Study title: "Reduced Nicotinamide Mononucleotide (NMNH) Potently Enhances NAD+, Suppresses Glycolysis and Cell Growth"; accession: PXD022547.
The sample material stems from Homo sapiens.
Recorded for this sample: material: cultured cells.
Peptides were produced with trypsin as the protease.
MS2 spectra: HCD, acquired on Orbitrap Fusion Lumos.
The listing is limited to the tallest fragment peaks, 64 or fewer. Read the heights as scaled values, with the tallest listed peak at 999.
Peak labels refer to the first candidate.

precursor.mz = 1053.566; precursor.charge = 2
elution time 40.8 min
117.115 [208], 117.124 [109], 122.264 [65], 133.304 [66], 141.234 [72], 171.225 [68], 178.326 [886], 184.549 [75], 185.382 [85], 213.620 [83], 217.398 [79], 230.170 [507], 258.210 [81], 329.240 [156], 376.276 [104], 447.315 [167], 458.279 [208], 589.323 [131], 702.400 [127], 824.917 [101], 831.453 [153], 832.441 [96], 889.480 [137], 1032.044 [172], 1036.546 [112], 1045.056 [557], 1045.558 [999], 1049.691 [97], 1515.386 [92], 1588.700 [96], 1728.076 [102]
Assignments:
| m/z | ion |
|---|---|
| 376.28 | y1 +K(+229.16) |
| 447.32 | y2 +A |
| 889.48 | y6 |
| 824.92 | y12(2+) |
| 329.24 | b1 +(+229.16)-V |
| 458.28 | b2 +E |
| 589.32 | b3 +M |
| 702.40 | b4 +L |
| 831.45 | b5 +E |
| 1045.06 | parent-17(2+) |
| 230.17 | tag ion |
| 1045.56 | parent-17(2+) iso1 |
Assignment: (+229.16)-VEMLETERGQQEAK(+229.16)
Confidence: 0.99
PTMs: a TMT 6/10/11-plex tag on the N-terminus and a TMT 6/10/11-plex tag on K14 | Chemical formula: C83[13C]8H154N22[15N]2O30S | Monoisotopic mass: 2105.1192 Da | Bonds covered: 8 of 13 | Neutral mass: 2105.117 Da | Residues the ladder does not order: T6-R8, G9-E12